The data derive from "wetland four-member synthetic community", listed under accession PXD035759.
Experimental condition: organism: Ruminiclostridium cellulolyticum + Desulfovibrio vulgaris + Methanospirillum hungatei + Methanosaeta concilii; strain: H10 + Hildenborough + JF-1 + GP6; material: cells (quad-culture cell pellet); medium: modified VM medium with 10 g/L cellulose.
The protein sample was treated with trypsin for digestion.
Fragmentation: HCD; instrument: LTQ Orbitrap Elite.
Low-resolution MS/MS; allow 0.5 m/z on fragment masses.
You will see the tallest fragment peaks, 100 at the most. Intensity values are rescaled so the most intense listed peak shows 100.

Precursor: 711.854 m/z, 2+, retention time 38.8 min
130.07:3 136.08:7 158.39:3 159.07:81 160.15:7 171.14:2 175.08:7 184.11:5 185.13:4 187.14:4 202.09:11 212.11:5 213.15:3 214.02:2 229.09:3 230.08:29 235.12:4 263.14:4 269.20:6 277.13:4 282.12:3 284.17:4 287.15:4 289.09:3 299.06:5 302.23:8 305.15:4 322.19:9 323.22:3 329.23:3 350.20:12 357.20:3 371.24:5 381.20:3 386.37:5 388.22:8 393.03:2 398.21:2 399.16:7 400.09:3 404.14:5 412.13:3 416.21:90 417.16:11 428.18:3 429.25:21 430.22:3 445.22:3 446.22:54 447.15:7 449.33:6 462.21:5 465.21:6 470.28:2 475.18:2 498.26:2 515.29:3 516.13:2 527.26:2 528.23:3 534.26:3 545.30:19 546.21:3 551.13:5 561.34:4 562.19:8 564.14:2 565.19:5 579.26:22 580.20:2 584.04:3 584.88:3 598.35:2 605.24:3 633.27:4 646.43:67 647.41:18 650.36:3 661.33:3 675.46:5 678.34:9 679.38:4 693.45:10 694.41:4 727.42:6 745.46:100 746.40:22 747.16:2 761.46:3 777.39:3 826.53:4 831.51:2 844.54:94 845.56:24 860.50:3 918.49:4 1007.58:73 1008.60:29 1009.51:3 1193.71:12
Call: NDWYVVTVPSSR (prob. 0.99)
Modifications: none | Calculated monoisotopic mass: 1421.6939 Da | Intensity explained: 78% | Bonds covered: 8 of 11 | Protein's organism: Ruminiclostridium cellulolyticum | Precursor neutral mass: 1421.693 Da | Residues the ladder does not order: N1-D2, P9-S11
Fragment ions:
mz,ion
745.46,y7
844.54,y8
416.21,b3
159.07,imm. W
1007.58,y9
646.43,y6
446.22,y4
1008.60,y9 isotope
230.08,b2
845.56,y8 isotope
579.26,b4
746.40,y7 isotope
429.25,y4-NH3
545.30,y5
647.41,y6 isotope
1193.71,y10
417.16,b3 isotope
202.09,a2
678.34,b5
388.22,a3
562.19,b4-NH3
399.16,b3-NH3
175.08,y1
136.08,imm. Y
447.15,y4 isotope
727.42,y7-H2O
212.11,b2-H2O
561.34,b4-H2O
679.38,b5 isotope
826.53,y8-H2O
661.33,b5-NH3
650.36,a5
546.21,y5 isotope
777.39,b6
430.22,y4-NH3 isotope
860.50,b7-H2O
398.21,b3-H2O
580.20,b4 isotope